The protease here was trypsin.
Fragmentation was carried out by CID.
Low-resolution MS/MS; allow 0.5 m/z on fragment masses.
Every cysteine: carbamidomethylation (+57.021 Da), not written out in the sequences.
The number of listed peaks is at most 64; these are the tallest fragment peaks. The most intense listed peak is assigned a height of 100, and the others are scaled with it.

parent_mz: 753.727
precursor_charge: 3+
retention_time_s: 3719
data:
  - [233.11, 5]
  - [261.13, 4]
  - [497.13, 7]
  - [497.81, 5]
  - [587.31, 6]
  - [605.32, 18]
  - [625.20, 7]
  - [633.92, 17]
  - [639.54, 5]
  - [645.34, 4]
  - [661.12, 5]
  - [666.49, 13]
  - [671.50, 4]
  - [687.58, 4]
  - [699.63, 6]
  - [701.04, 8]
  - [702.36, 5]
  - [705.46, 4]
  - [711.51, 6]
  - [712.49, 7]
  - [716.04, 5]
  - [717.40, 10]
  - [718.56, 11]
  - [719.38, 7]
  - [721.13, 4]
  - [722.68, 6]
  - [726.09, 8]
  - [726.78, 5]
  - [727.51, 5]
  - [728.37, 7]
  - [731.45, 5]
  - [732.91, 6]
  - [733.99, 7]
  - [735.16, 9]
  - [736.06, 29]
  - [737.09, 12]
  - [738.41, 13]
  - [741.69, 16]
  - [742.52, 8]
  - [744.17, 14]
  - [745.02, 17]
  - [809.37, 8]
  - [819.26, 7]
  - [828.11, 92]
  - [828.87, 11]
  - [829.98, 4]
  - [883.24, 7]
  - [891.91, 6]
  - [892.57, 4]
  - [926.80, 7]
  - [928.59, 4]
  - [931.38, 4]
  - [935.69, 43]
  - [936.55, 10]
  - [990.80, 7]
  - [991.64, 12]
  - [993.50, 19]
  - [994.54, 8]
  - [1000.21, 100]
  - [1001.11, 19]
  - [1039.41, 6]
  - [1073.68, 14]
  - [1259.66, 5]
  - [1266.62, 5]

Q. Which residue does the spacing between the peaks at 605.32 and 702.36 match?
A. It works out to 97.04, which fits proline (P) (residue mass 97.05).

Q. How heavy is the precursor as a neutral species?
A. 2258.159 Da. Working: subtract the proton mass 1.00728 from the m/z, then multiply by 3.

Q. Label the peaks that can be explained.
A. y6 = 738.41; y9 = 993.50; y12^2 = 666.49; y15^2 = 828.11; y16^2 = 891.91; y17^2 = 935.69; y18^2 = 1000.21; y19^2 = 1073.68; b2 = 261.13; b5 = 605.32; b6 = 702.36; b8 = 928.59; b11 = 1266.62; b11^2 = 633.92; b13^2 = 726.09; b5-H2O = 587.31; a2 = 233.11; y9 M+1 = 994.54

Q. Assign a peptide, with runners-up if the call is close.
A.
- IFESQPLLHSNPSALSEYVK [very high]

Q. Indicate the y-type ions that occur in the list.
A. y6, y9, y12, y15, y16, y17, y18 and y19.

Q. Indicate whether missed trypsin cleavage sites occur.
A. None.

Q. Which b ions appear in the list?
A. b2, b5, b6, b8, b11 and b13.

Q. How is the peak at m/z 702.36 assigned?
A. The annotation at m/z 702.36 is b6, which stands for the first 6 residues (IFESQP), charge 1+.